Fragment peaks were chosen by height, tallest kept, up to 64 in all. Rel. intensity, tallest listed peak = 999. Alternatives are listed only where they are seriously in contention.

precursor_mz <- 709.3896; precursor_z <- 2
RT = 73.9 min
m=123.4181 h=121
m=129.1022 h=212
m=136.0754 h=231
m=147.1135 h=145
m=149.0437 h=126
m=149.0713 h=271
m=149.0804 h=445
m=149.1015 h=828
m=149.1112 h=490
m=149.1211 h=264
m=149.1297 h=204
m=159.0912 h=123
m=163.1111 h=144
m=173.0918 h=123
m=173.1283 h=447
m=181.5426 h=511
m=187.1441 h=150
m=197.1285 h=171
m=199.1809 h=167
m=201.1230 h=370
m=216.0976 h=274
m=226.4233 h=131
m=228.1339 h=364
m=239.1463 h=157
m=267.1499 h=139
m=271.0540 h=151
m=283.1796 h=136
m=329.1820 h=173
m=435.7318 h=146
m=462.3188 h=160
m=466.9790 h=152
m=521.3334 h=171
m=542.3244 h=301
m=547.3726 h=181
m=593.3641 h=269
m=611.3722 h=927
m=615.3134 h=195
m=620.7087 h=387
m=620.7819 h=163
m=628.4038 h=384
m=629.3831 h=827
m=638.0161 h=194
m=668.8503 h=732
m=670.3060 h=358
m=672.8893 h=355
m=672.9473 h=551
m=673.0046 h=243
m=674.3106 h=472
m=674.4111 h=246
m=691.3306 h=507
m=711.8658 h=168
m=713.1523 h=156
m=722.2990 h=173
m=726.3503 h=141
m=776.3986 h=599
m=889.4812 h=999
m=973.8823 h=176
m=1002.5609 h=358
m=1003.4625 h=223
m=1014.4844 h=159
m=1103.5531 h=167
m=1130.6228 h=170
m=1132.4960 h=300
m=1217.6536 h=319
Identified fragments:
m/z 147.11: y1 +K
m/z 776.40: y6
m/z 889.48: y7 +L
m/z 1002.56: y8 +I
m/z 1130.62: y9 +Q
m/z 1217.65: y10 +S
m/z 201.12: b2 +SL
m/z 129.10: y1-18
m/z 173.13: a2
ID: SLSQILMEQLQK, probability 99%
Modifications: none | Monoisotopic mass: 1416.7647 Da | Mass error: -0.0 ppm | Matched intensity: 19% | Backbone bonds with an ion: 6 of 11 | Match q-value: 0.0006 | Protein's organism: Homo sapiens | Observed mass: 1416.765 Da | Residues whose order the peaks leave open: S1-L2, M7-Q11

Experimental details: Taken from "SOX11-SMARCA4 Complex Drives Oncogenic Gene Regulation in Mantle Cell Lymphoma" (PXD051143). Sample from Homo sapiens. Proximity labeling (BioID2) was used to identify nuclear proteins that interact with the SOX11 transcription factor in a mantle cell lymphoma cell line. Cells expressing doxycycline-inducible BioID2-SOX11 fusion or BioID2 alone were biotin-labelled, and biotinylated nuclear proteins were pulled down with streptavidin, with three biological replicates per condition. Conditions of this sample: strain: JVM2; material: nuclear protein extract; genotype: BioID2 only (control); treatment: doxycycline 0.1 ug/mL and biotin 50 uM; time: 24 h; extract: streptavidin pull-down of biotinylated proteins. The protease here was trypsin. Run on Orbitrap Fusion Lumos, fragmented with HCD.